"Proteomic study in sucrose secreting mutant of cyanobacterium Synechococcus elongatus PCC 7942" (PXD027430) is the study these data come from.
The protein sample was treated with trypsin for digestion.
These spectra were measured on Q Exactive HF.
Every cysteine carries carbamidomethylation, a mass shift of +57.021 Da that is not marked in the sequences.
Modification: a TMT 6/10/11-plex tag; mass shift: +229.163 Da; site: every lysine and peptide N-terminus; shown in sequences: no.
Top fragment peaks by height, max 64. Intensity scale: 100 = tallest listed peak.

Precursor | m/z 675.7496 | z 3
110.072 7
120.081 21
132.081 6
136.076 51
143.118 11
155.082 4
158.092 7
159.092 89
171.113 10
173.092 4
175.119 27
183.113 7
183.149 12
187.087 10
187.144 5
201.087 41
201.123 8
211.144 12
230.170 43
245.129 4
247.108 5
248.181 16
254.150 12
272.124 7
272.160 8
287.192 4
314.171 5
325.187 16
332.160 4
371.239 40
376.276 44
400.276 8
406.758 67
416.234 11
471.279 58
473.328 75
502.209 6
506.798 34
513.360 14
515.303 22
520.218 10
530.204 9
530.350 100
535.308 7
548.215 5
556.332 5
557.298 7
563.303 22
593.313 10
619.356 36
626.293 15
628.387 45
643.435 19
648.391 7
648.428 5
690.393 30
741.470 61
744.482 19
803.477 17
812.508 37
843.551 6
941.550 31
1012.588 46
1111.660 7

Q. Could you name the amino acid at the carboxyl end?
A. Lysine, K.

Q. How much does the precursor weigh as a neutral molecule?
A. With 1.00728 as the proton mass, (m/z − 1.00728) × 3 = 2024.227 Da.

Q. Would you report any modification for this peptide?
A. No, none to report.

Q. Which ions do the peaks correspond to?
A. {"y1": 376.276, "y2": 473.328, "y3": 530.350, "y4": 643.435, "y5": 744.482, "y6": 843.551, "b1": 287.192, "b2": 400.276, "b3": 515.303, "b4": 628.387, "b5": 741.470, "b6": 812.508, "b7": 941.550, "b8": 1012.588, "b9": 1111.660, "internal-AVT-H2O": 254.150, "internal-AEA": 272.124, "internal-AVT": 272.160, "internal-LAE": 314.171, "tag ion": 230.170}

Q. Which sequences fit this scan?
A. GIDILAEAVAVTLGPK
Posterior probability: 99%